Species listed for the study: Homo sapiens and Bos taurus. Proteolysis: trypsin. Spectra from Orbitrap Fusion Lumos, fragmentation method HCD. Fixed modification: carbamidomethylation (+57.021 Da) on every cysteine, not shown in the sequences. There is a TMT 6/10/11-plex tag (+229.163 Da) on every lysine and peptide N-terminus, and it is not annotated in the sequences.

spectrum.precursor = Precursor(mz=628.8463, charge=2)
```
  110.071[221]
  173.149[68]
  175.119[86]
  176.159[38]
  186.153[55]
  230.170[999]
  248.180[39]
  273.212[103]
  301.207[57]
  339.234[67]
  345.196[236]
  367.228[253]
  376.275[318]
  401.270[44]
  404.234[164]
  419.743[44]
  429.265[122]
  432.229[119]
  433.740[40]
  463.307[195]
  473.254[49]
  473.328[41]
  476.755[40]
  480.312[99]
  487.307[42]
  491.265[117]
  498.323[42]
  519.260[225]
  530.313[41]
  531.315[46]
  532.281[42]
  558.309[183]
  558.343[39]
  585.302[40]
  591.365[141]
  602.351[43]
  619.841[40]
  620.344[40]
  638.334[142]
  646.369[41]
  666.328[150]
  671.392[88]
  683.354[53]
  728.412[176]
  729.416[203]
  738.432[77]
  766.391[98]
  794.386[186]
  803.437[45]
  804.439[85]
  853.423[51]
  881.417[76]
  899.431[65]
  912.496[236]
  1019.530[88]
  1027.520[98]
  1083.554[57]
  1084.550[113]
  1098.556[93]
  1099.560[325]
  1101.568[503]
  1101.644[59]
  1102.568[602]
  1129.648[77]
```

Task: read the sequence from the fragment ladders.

The precursor ion at m/z 628.8463 carries charge 2+, so its neutral mass is 1255.678 Da.

y ions, from the C-terminus, starting at water plus a proton (19.018):
y1 376.275: +357.257 = K(+229.16)
y2 463.307: +87.032 = S
y3 591.365: +128.058 = Q
y4 738.432: +147.067 = F
y6 912.496: +174.064 = a gap consistent with S + S
Remainder from the last y ion to MH+: 344.19 = D with the terminal +229.16

b series read N-terminus first; origin at a proton (1.007):
b1 345.196: +344.189 = D with the terminal +229.16
b2 432.229: +87.033 = S
b3 519.260: +87.031 = S
b4 666.328: +147.068 = F
b5 794.386: +128.058 = Q
b6 881.417: +87.031 = S
Whole peptide (MH+, less water) minus the last b ion: 357.26 = K(+229.16)

Matched to DSSFQSK, 1255.681 Da calc.

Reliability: 0.99
Peak annotations: 230.170 -> intact tag, 345.196 -> b1, 376.275 -> y1, 404.234 -> a2, 432.229 -> b2, 463.307 -> y2, 491.265 -> a3, 519.260 -> b3, 591.365 -> y3, 619.841 -> precursor-H2O^2, 620.344 -> precursor-H2O^2 M+1, 638.334 -> a4, 666.328 -> b4, 738.432 -> y4, 766.391 -> a5, 794.386 -> b5, 853.423 -> a6, 881.417 -> b6, 912.496 -> y6